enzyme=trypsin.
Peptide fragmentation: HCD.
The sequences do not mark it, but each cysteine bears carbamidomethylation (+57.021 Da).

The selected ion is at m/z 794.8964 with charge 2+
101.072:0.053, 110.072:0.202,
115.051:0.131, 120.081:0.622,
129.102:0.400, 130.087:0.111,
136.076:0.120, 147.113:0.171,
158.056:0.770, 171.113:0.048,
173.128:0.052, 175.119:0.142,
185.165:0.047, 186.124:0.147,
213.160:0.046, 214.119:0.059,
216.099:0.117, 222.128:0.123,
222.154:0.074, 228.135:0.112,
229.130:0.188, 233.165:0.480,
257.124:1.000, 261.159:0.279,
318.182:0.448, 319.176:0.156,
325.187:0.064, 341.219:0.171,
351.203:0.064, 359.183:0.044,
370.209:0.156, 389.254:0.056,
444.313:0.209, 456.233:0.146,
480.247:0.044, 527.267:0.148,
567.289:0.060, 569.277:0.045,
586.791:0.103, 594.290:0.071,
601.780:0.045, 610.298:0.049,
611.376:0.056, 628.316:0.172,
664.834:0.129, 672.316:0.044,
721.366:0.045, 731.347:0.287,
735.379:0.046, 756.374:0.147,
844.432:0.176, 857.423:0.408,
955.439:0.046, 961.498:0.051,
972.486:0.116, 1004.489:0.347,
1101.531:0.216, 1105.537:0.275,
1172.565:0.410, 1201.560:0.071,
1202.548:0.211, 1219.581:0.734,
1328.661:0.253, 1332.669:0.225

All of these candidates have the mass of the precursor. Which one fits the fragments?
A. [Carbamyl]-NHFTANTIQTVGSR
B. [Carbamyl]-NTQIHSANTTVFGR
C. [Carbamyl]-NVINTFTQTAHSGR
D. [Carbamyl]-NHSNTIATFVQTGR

Candidate C, [Carbamyl]-NVINTFTQTAHSGR.

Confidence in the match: confident, 99%
Fragment assignments:
- 175.119: y1
- 319.176: y3
- 456.233: y4
- 527.267: y5
- 628.316: y6
- 756.374: y7
- 857.423: y8
- 1004.489: y9
- 1105.537: y10
- 1219.581: y11
- 610.298: y11++
- 1332.669: y12
- 158.056: b1
- 257.124: b2
- 370.209: b3
- 1201.560: y11-H2O
- 1202.548: y11-NH3
- 601.780: y11-NH3++
- 567.289: b5-H2O
- 229.130: a2
- 185.165: VI-CO internal
- 213.160: VI internal
- 216.099: NT internal
- 228.135: IN internal
- 101.072: Q immonium
- 110.072: H immonium
- 120.081: F immonium